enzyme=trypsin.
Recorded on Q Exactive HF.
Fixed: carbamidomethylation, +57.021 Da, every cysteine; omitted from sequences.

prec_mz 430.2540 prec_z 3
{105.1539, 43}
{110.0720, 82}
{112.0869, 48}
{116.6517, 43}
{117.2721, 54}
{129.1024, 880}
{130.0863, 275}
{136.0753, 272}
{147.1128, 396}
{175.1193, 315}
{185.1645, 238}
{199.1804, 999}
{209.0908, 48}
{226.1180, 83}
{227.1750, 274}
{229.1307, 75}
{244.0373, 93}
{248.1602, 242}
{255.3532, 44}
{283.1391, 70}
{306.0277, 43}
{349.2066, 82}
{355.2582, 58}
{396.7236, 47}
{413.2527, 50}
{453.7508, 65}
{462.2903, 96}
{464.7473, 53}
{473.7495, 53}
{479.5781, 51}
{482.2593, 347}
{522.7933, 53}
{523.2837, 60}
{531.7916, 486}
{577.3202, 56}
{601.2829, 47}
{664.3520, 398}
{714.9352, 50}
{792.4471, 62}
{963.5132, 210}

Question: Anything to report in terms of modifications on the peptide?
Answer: The answer is no.

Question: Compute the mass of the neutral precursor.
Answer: That works out to 1287.740 Da: (m/z − 1.00728) × 3.

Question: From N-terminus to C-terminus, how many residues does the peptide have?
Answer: 12 residues long.

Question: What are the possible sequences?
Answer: LLVGNKSDLTTK [secure]

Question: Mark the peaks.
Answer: 129.1024 is y1-H2O; 130.0863 is y1-NH3; 147.1128 is y1; 199.1804 is a2; 227.1750 is b2; 248.1602 is y2; 349.2066 is y3; 396.7236 is y7++; 453.7508 is y8++; 462.2903 is y4; 473.7495 is y9-NH3++; 482.2593 is y9++; 522.7933 is y10-H2O++; 523.2837 is y10-NH3++; 531.7916 is y10++; 577.3202 is y5; 664.3520 is y6; 792.4471 is y7; 963.5132 is y9

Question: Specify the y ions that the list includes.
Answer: y1, y2, y3, y4, y5, y6, y7, y8, y9 and y10.